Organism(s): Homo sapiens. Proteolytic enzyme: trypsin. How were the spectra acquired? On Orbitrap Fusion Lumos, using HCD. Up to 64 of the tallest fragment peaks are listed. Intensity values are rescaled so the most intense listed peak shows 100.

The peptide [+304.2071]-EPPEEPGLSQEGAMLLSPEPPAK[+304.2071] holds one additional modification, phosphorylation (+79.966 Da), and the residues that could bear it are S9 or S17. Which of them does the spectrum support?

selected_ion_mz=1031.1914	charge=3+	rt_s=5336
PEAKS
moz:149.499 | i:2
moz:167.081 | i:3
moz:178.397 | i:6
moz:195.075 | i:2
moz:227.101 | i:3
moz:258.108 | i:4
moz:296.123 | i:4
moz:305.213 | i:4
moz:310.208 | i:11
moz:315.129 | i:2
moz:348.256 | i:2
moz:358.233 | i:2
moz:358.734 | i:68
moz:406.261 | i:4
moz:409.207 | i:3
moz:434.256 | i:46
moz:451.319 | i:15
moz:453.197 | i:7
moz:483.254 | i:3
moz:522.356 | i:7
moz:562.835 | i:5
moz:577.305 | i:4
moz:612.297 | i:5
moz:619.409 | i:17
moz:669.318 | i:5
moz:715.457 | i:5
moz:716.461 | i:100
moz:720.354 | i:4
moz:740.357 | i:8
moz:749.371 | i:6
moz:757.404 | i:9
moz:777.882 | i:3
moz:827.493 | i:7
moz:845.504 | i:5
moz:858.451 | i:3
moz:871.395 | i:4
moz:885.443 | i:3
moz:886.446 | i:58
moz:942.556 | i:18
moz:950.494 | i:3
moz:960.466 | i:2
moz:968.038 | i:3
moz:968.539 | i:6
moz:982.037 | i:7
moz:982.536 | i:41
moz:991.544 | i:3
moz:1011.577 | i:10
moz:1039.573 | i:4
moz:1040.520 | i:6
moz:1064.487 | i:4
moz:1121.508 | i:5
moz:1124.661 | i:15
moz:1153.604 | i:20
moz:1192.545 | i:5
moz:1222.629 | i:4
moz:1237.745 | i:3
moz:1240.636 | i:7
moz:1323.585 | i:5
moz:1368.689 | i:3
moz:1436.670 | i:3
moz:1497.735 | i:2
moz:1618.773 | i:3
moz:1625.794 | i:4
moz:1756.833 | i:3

The ion evidence from b9 at 1240.636, b13 at 1625.794 and b14 at 1756.833 matches a modified S17 and not a modification on S9. The modification lies on S17, hence [+304.2071]-EPPEEPGLSQEGAMLLS[+79.9663]PEPPAK[+304.2071].

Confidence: confident
Annotation: 716.461 (y4); 358.734 (y4++); 886.446 (b5); 434.256 (b1); 1153.604 (b8); 942.556 (y6); 619.409 (y3); 451.319 (y1); 1124.661 (y8-H3PO4); 310.208 (y3++); 1011.577 (y7-H3PO4); 757.404 (b4); 1240.636 (b9); 522.356 (y2); 453.197 (PPEE internal); 827.493 (y5-H2O); 1040.520 (b7); 562.835 (y8-H3PO4++); 612.297 (PGLSQE internal); 845.504 (y5); 1222.629 (y8); 1625.794 (b13); 305.213 (whole tag); 406.261 (a1); 258.108 (QE internal); 1756.833 (b14); 1237.745 (y9-H3PO4); 483.254 (PGLSQ internal); 227.101 (PE internal); 858.451 (a5); 1368.689 (b10); 315.129 (QEG internal); 1497.735 (b11)